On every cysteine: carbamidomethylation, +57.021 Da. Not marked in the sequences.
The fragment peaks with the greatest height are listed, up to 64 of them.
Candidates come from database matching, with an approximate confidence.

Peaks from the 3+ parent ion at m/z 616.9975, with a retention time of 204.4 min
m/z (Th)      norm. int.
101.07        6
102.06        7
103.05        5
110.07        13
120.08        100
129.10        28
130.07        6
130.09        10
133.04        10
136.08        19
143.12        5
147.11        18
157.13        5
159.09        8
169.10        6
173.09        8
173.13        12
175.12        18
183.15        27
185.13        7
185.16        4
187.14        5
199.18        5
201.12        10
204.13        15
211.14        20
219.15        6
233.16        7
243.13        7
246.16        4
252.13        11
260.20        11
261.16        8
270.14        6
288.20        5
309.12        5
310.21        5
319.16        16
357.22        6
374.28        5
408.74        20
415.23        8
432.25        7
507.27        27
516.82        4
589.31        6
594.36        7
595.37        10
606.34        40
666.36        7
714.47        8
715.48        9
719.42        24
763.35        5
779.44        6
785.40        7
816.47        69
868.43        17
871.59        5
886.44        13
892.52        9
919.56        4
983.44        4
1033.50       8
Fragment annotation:
* 175.12 = y1 +R
* 246.16 = y2 +A
* 507.27 = y4 +FN
* 606.34 = y5 +V
* 719.42 = y6 +L
* 816.47 = y7 +P
* 408.74 = y7 2+
* 785.40 = b7
* 886.44 = b8 +T
* 589.31 = y5-NH3
* 868.43 = b8-H2O
* 169.10 = internal PA
* 173.09 = internal AT
* 183.15 = internal PL-CO
* 211.14 = internal PL
* 252.13 = internal PAT-H2O
* 270.14 = internal PAT
* 310.21 = internal PLV
* 101.07 = Imm-Q
* 120.08 = Imm-F
* 133.04 = Imm-C(cam)
First choice: KTQCVPATFPLVFNAR
Reliability: confident
Molecular formula: C84H133N23O22S | Precursor mass error: -0.5 ppm | Matched intensity: 55% | Bonds covered: 8 of 15 | Protein: Spermatogenesis-associated protein 6 (SPATA6, Q9NWH7) | Location: 43-58 | Organism: Homo sapiens | Measured neutral mass: 1847.971 Da

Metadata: The sample was prepared from Homo sapiens. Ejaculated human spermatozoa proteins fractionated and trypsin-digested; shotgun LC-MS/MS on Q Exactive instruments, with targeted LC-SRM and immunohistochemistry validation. The sample: material: ejaculated spermatozoa. Proteolysis was carried out with trypsin. Precursors were fragmented using HCD.